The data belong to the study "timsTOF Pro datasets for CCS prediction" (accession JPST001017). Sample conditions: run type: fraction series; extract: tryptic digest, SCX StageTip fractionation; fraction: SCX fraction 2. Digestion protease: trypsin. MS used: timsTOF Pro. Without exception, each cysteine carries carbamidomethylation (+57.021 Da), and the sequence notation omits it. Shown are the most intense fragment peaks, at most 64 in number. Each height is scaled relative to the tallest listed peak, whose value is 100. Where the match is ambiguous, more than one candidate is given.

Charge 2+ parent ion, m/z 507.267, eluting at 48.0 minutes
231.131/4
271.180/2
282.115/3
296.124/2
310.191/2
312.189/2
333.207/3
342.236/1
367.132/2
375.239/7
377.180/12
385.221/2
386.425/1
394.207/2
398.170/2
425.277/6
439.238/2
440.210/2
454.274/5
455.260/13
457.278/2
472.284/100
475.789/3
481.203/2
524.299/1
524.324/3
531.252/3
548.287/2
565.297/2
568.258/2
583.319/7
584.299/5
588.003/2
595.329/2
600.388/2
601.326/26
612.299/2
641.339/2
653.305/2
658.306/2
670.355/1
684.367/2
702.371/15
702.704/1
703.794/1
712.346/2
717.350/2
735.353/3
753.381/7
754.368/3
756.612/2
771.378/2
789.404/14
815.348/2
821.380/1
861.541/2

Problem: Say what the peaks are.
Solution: {"472.28": "y(4)+", "601.33": "y(5)+ +E", "702.37": "y(6)+ +T", "789.40": "y(7)+ +S", "454.27": "y(4)-H2O+", "455.26": "y(4)-NH3+", "583.32": "y(5)-H2O+", "584.30": "y(5)-NH3+", "684.37": "y(6)-H2O+"}

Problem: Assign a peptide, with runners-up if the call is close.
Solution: (pyro)-QLSTEPSLR (confidence 0.99)

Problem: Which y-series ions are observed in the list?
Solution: y4, y5, y6 and y7.

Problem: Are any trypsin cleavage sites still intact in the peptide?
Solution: No missed cleavages.

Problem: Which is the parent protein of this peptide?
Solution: Uncharacterized protein YgiM (ygiM, P0ADU0), residues 84 to 92.